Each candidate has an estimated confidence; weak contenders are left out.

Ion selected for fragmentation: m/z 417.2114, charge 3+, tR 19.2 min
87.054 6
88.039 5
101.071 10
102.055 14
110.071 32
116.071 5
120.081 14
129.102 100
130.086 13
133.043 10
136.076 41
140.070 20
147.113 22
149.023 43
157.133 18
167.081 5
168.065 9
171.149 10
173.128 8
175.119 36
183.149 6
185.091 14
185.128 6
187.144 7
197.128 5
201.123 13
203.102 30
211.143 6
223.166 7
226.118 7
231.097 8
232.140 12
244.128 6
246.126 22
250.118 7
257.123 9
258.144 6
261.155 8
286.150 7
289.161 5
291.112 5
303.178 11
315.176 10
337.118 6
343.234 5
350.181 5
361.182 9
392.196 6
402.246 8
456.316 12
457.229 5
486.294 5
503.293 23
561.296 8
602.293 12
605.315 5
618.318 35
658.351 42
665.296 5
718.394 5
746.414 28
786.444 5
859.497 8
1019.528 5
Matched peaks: y1 (175.119), y5 (618.318), a2 (203.102), y6 (746.414), y4 (503.293), E immonium (102.055), y2 (303.178), C(cam) immonium (133.043), Q immonium (101.071), y7 (859.497), b2 (231.097), y3 (402.246), y2-NH3 (286.150), D immonium (88.039), y8 (1019.528)
First choice: TEC[+57.0215]LKDTVQR
Reliability: 99%
Chemical formula: C50H88N16O19S | Calculated mass: 1248.6132 Da | Mass error: -0.7 ppm | Intensity explained: 27% | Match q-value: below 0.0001 | From protein: 2,3-bisphosphoglycerate-dependent phosphoglycerate mutase (Smp_096760, G4VJD5) | Taxon: Schistosoma mansoni | Order not shown by the fragments: T1-E2

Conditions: This one is from Schistosoma mansoni. The enzyme used for digestion was trypsin.